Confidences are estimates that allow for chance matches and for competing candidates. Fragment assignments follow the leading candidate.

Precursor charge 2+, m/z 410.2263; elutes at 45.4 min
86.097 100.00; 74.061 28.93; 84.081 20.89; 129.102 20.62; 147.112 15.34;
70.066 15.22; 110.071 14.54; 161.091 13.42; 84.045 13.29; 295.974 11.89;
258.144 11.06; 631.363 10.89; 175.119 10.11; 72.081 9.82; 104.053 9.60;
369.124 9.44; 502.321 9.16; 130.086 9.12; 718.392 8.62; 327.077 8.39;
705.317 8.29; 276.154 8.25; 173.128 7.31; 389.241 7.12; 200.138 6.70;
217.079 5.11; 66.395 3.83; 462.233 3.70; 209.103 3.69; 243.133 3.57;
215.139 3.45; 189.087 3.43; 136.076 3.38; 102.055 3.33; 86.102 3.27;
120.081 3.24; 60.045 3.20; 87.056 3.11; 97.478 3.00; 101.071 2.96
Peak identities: 86.097: imm. L/I, 74.061: a1, 84.081: imm. K-NH3, 129.102: y1-H2O, 147.112: y1, 161.091: a2, 84.045: imm. E-H2O, 258.144: y2-H2O, 631.363: y5, 502.321: y4, 130.086: y1-NH3, 718.392: y6, 276.154: y2, 389.241: y3, 217.079: int SE, 243.133: int EL, 215.139: int EL-CO, 189.087: b2, 102.055: imm. E, 60.045: imm. S
Plausible peptides: {"TSELLEK": "confident, 99%"}
Molecular formula: C35H62N8O14 | Theoretical neutral mass: 818.4385 Da | Bonds covered: 6 of 6 | From protein: Geranylgeranyl transferase type-2 subunit alpha (BET4, Q00618) | Protein positions: 52-58 | Neutral mass: 818.438 Da | Residues whose order the peaks leave open: none

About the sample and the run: Source organism: Saccharomyces cerevisiae. The sample: material: whole cell lysate, affinity pulldown eluate; medium: YPD; time: mid-exponential phase. Enzyme: trypsin. Run on Q Exactive.